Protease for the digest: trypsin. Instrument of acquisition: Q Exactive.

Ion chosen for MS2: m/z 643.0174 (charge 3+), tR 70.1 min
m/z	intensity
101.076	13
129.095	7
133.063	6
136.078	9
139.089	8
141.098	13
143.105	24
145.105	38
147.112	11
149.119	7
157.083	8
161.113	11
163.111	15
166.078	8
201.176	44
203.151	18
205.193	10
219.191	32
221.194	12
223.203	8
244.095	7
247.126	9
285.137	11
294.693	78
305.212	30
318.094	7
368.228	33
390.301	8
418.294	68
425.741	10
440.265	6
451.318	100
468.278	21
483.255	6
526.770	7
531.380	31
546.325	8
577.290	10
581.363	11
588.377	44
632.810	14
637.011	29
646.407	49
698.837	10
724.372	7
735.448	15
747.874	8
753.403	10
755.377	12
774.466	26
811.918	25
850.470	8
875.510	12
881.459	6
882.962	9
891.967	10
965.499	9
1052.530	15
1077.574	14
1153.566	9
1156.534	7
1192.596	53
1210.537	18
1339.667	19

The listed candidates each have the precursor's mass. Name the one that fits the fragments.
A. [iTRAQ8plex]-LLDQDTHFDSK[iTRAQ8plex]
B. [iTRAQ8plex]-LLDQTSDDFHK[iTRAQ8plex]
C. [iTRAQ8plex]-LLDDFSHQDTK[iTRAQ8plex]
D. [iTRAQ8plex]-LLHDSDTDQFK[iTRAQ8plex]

[iTRAQ8plex]-LLDQTSDDFHK[iTRAQ8plex], choice B.

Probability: 99%
Fragment assignments: 451.318 is y1 | 588.377 is y2 | 294.693 is y2++ | 735.448 is y3 | 368.228 is y3++ | 850.470 is y4 | 425.741 is y4++ | 965.499 is y5 | 483.255 is y5++ | 1052.530 is y6 | 526.770 is y6++ | 1153.566 is y7 | 577.290 is y7++ | 698.837 is y9++ | 755.377 is y10++ | 418.294 is b1 | 531.380 is b2 | 646.407 is b3 | 774.466 is b4 | 875.510 is b5 | 1077.574 is b7 | 1192.596 is b8 | 1339.667 is b9 | 632.810 is y8-NH3++ | 390.301 is a1 | 637.011 is parent-H2O+++ | 285.137 is int FH | 318.094 is int SDD | 305.212 is tag ion